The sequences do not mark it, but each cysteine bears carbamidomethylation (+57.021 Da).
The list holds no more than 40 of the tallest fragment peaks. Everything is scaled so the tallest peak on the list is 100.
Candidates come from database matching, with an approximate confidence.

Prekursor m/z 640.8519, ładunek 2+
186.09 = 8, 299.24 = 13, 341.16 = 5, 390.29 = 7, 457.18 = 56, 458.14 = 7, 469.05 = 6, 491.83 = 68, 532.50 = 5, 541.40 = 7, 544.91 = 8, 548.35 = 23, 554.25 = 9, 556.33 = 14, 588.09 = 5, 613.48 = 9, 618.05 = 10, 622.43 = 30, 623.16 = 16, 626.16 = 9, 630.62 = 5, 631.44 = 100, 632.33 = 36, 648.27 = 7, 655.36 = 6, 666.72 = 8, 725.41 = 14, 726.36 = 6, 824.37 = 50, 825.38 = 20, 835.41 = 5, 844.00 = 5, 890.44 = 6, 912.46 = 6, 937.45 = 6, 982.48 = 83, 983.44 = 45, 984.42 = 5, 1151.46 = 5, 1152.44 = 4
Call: GQIPTEVVPQGR, fairly confident, 90%
Modified residues: none
Molecular formula: C55H93N17O18
Calculated mass: 1279.6884 Da
Precursor error: +0.6 ppm
Share of listed intensity explained: 71%
Cleavages seen: 5 of 11
Organism: Ceratopteris richardii
Explained peaks:
mz,ion
186.09,b2
299.24,b3
457.18,y4
458.14,y4 isotope
491.83,y9^2+
548.35,y10^2+
556.33,y5
626.16,b6
631.44,p-H2O^2+
655.36,y6
725.41,b7
726.36,b7 isotope
824.37,b8
825.38,b8 isotope
982.48,y9
983.44,y9 isotope

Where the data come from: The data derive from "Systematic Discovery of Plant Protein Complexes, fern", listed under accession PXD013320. Sample from Ceratopteris richardii. Enzyme: trypsin. The instrument was Orbitrap Fusion. Fragment m/z values are accurate only to about 0.5.